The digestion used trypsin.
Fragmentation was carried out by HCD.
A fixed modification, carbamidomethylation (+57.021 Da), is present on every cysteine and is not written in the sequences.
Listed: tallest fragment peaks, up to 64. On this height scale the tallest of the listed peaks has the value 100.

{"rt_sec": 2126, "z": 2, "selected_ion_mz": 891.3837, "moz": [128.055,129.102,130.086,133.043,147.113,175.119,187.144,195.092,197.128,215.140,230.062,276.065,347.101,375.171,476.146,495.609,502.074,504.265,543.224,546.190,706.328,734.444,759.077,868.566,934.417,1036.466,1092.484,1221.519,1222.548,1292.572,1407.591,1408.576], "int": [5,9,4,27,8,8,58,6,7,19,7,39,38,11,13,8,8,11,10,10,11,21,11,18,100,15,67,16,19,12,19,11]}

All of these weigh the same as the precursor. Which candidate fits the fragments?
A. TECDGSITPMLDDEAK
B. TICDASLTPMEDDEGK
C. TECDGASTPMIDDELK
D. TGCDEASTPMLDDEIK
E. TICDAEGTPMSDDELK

Answer: E (TICDAEGTPMSDDELK).

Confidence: secure, 99%
Annotation: y1 (147.113), y4 (504.265), y6 (706.328), y8 (934.417), y10 (1092.484), y11 (1221.519), y12 (1292.572), y13 (1407.591), b2 (215.140), b3 (375.171), y1-H2O (129.102), y1-NH3 (130.086), b2-H2O (197.128), b5-H2O (543.224), a2 (187.144), internal CD (276.065), internal CDA (347.101), internal CDAE (476.146), internal PMSDD (546.190), imm. C(cam) (133.043)